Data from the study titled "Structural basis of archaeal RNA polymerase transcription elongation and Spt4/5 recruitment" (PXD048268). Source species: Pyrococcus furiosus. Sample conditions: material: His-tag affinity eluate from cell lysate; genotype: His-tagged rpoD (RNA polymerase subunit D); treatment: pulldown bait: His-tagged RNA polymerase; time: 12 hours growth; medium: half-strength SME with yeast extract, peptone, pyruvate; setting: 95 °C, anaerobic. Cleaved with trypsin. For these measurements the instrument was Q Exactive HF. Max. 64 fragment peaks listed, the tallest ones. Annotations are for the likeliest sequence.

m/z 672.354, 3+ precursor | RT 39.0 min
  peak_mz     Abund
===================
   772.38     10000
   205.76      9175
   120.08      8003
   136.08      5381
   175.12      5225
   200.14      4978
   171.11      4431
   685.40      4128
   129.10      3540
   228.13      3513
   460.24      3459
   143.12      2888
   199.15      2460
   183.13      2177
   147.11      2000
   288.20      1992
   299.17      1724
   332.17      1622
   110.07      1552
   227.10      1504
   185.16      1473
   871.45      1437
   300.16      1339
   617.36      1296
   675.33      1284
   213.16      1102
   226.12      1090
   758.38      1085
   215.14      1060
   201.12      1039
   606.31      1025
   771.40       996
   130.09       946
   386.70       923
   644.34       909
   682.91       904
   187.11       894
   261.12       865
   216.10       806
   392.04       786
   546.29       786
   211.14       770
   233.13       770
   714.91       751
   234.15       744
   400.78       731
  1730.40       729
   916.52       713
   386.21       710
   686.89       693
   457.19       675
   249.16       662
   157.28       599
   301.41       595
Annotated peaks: y1 +R at 175.12 | y2 +I at 288.20 | y4 +EE at 546.29 | y5 +E at 675.33 | y6 +P at 772.38 | y6^2 at 386.70 | y7 +V at 871.45 | b2 +NL at 228.13 | b3 +A at 299.17 | b7 at 758.38 | a2 at 200.14 | int. ALM[Oxidation] at 332.17
Hits:
#1 NLALM[Oxidation]AQITTAVPEEEIR (99%)
PTMs: oxidation on M5 | Chemical formula: C86H147N23O30S | Theoretical neutral mass: 2014.0405 Da | Matched intensity: 31% | From protein: DNA-directed RNA polymerase subunit beta (PF1564, Q8U0M3) | Protein's organism: Pyrococcus furiosus | Order taken from the database: N1-L2, L4-Q7, I8-A11